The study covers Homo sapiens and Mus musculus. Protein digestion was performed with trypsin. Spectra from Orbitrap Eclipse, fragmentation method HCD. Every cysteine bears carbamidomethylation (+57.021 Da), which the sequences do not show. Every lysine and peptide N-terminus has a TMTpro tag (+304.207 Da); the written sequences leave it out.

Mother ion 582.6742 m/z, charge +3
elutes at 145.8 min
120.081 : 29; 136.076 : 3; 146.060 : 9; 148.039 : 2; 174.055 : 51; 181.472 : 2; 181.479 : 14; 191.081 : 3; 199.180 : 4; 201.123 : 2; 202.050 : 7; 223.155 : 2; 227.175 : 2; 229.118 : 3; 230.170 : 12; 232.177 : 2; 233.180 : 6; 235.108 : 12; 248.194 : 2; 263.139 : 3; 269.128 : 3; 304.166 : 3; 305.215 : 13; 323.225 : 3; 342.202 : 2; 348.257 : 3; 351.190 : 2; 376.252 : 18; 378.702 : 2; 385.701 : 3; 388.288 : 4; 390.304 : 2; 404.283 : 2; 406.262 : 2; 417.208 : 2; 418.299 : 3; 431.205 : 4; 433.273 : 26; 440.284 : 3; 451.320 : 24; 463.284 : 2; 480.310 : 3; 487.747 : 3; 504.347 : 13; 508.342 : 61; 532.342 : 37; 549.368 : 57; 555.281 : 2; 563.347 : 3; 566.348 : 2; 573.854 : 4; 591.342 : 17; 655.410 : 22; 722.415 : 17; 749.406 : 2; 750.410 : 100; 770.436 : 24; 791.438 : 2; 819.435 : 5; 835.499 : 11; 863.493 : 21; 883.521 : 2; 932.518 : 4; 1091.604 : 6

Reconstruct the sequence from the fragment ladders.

A neutral mass of 1745.001 Da follows from the precursor at m/z 582.6742 with charge 3+.

y ladder as read from the C-terminus, with water plus a proton (19.018) as the base:
y1 451.320: +432.302 = K(+304.21)
y2 508.342: +57.022 = G
y3 655.410: +147.068 = F
y4 770.436: +115.026 = D
y5 883.521: +113.085 = L/I
MH+ - last y ion: 862.49 = an unread stretch

Series: b; read from: N-terminus; start: a proton (1.007):
b1 376.252: +375.245 = A with the terminal +304.21
b2 433.273: +57.021 = G
b3 532.342: +99.069 = V
b(n) 750.410: +218.068 = a gap that fits A + M(+15.99), or M + S (order open)
b(n) 863.493: +113.083 = L/I
b(n) 1091.604: +228.111 = a gap that fits D + L/I, or E + V, or M + P (order open)
Between the last b ion and the whole peptide (MH+ - H2O): 636.39 = an unread stretch

Putting the steps together: AGV{218.068}LLDFGK. This is not a full sequence. Read L as L or I.

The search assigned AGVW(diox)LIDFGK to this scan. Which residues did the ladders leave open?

- W(diox): calculated 218.069, observed 218.068
Its calculated mass is 1745.001 Da, and the precursor gives 1745.001.

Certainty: probable, 90%
Explained peaks:
| m/z | ion |
|---|---|
| 451.320 | y1+ +K |
| 508.342 | y2+ +G |
| 655.410 | y3+ +F |
| 770.436 | y4+ +D |
| 883.521 | y5+ +I |
| 376.252 | b1+ +A |
| 433.273 | b2+ +G |
| 532.342 | b3+ +V |
| 750.410 | b4+ +W(diox) |
| 863.493 | b5+ +L |
| 1091.604 | b7+ +ID |
| 348.257 | a1+ |
| 504.347 | a3+ |
| 722.415 | a4+ |
| 835.499 | a5+ |
| 199.180 | LI-CO internal |
| 201.123 | ID-CO internal |
| 227.175 | LI internal |
| 229.118 | ID internal |
| 342.202 | LID internal |
| 120.081 | imm(F) |
| 305.215 | intact tag |